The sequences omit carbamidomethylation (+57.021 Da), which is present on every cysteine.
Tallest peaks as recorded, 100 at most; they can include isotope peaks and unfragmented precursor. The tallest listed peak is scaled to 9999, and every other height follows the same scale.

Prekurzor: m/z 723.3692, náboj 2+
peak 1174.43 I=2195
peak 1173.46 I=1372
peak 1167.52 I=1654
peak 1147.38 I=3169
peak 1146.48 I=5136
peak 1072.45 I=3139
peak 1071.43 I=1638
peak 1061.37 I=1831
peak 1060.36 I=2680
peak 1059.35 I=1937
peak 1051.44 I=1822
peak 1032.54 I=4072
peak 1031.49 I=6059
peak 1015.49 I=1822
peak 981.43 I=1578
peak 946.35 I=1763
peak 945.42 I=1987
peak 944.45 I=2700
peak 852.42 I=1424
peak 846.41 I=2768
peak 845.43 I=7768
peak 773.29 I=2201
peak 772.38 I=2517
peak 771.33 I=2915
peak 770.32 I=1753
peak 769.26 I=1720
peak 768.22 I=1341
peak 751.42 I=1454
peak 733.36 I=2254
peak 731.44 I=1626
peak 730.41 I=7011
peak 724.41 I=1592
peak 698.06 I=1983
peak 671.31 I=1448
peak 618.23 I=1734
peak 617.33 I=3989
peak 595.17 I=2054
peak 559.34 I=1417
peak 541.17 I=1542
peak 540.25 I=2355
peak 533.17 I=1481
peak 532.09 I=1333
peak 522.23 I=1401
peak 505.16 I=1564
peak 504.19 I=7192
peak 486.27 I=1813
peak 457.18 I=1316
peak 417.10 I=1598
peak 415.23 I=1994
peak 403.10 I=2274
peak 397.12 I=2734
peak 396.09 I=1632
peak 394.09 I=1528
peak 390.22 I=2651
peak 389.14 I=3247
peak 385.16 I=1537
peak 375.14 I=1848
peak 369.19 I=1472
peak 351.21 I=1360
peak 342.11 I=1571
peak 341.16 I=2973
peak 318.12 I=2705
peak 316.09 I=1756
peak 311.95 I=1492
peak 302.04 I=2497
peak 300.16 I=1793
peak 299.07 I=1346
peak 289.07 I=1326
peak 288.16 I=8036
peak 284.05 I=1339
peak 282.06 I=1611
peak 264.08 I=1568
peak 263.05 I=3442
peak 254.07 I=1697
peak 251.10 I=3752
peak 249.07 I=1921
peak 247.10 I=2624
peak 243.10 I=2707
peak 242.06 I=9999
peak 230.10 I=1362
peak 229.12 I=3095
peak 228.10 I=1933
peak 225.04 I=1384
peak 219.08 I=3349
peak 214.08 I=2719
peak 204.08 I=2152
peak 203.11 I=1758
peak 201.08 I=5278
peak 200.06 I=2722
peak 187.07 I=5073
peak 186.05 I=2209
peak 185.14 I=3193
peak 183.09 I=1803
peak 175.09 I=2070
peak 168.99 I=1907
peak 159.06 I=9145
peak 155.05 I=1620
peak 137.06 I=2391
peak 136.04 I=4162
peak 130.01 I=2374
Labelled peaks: 185.14 y1 | 242.06 y2 | 341.16 y3 | 504.19 y4 | 617.33 y5 | 730.41 y6 | 845.43 y7 | 1031.49 y8 | 1146.48 y9 | 187.07 b2 | 300.16 b3 | 415.23 b4 | 225.04 y2-NH3 | 486.27 y4-H2O | 168.99 b2-H2O | 282.06 b3-H2O | 397.12 b4-H2O | 136.04 immonium Y | 505.16 y4 M+1 | 618.23 y5 M+1 | 731.44 y6 M+1 | 846.41 y7 M+1 | 1032.54 y8 M+1 | 1147.38 y9 M+1
Suggested sequence: EGLDWDLIYVGR(+10.01) [99%]
Chemical formula: C60[13C]6H98N12[15N]4O20
Monoisotopic mass: 1444.7226 Da
Precursor mass error: +0.9 ppm
Cleavages seen: 10 of 11
Taxon: Homo sapiens
Stretches of unproven order: E1-G2

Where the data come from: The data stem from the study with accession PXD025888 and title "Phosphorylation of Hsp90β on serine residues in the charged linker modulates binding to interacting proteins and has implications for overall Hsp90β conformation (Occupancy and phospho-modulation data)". Organism: Homo sapiens. Acquisition instrument: Orbitrap Fusion. Fragments were measured at unit resolution, so match them within 0.5 m/z.